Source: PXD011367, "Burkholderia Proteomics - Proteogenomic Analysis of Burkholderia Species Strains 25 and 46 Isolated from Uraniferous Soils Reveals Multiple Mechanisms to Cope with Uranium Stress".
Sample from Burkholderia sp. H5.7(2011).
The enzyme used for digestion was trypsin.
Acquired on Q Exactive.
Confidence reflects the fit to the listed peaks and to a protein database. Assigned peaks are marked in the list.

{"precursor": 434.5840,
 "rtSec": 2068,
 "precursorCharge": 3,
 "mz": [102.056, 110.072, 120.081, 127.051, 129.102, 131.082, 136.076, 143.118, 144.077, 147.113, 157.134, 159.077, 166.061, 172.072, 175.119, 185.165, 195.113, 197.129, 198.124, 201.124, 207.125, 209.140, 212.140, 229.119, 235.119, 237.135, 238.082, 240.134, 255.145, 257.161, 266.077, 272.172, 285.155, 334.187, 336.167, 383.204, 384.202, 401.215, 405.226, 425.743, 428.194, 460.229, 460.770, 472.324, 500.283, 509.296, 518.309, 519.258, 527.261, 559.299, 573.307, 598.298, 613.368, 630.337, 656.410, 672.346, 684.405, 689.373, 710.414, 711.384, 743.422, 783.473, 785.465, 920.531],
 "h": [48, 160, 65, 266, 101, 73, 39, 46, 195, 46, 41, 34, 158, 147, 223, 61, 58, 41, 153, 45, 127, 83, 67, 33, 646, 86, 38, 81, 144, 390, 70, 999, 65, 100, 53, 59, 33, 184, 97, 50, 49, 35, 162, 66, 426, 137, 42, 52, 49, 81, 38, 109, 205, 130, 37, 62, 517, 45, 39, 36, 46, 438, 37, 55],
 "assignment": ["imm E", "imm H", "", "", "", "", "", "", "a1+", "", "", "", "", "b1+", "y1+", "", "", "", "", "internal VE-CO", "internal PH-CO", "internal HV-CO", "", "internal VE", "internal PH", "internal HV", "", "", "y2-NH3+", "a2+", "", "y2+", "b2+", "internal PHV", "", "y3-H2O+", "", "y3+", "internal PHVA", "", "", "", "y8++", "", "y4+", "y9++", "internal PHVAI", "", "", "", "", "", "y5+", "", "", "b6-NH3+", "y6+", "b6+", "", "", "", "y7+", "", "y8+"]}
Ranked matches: {"[Carbamidomethyl]-NLPHVAIVEPR": 0.90}
Modified residues: carbamidomethylation on the N-terminus
Elemental formula: C58H96N18O16
Calculated monoisotopic mass: 1300.7252 Da
Error: +3.8 ppm
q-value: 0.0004
Stretches of unproven order: none